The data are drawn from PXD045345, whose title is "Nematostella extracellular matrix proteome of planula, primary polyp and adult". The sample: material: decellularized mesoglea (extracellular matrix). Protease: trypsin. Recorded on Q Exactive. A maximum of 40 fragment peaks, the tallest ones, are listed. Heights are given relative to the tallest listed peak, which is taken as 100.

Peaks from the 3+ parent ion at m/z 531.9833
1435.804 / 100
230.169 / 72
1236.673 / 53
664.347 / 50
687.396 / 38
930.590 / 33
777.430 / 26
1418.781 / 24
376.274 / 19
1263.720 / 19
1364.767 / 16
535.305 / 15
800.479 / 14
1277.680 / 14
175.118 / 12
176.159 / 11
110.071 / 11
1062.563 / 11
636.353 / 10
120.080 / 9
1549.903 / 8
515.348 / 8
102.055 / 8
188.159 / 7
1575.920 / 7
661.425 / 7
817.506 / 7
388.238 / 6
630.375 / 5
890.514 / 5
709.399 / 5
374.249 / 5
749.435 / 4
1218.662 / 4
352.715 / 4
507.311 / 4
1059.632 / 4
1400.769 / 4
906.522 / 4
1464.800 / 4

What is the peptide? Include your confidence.
(+229.16)-TGFELLGDRK(+229.16)
Reliability: high
Other candidates: none

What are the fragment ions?
y1 376.27 | y4++ 352.72 | y5 817.51 | y6 930.59 | y7 1059.63 | y9 1263.72 | b2 388.24 | b3 535.31 | b4 664.35 | b5 777.43 | b6 890.51 | b8 1062.56 | b9 1218.66 | y2-NH3 515.35 | y3-NH3 630.38 | y4-NH3 687.40 | y5-NH3 800.48 | a3 507.31 | a4 636.35 | a5 749.44 | immonium E 102.06 | immonium F 120.08 | whole tag 230.17